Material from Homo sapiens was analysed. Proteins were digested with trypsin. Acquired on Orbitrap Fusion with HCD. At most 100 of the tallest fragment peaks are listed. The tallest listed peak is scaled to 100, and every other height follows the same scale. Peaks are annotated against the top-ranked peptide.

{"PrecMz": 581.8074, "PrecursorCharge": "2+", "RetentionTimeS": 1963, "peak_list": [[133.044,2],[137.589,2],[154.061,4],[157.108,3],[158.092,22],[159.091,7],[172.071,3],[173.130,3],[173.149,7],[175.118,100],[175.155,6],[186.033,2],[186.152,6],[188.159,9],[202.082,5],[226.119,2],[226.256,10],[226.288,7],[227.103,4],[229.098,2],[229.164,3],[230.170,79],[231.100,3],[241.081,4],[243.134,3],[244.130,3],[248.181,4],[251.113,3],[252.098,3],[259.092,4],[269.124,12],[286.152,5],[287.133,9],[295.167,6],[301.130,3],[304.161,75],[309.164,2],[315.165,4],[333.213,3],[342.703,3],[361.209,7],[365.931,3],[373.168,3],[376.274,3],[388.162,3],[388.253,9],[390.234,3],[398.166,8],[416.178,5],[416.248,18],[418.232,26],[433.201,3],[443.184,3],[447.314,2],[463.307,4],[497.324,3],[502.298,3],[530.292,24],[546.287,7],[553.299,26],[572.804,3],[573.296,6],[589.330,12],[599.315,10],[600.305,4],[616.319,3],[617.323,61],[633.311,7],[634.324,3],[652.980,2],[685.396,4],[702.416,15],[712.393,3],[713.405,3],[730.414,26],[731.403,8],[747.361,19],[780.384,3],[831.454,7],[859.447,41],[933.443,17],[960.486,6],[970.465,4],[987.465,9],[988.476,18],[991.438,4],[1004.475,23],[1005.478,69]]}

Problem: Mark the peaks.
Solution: y1 +R at 175.118, y2 +E at 304.161, y3 +E at 433.201, y4 +I at 546.287, y6 +NS at 747.361, b1 +(+229.16)-W at 416.248, b2 +N at 530.292, b3 +S at 617.323, b5 +IE at 859.447, y1-H2O at 157.108, y1-NH3 at 158.092, y2-H2O at 286.152, y2-NH3 at 287.133, y3-NH3 at 416.178, b3-H2O at 599.315, b4-H2O at 712.393, a1 at 388.253, a2 at 502.298, a3 at 589.330, a5 at 831.454, precursor-H2O++ at 572.804, precursor-NH3++ at 573.296, internal NS at 202.082, internal EE-H2O at 241.081, internal IE at 243.134, internal EE at 259.092, internal NSI at 315.165, W immonium at 159.091, tag ion at 230.170

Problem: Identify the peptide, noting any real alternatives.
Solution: (+229.16)-WNSIEER, near certain, 99%

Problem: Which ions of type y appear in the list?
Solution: y1, y2, y3, y4 and y6.

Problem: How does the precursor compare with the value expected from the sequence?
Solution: Taking 581.8063 as the calculated m/z, the error equals +1.8 ppm.

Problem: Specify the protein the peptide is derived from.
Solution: E3 ubiquitin-protein ligase CHIP (STUB1, Q9UNE7), residues 147 to 153.

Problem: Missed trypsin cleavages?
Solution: No, none.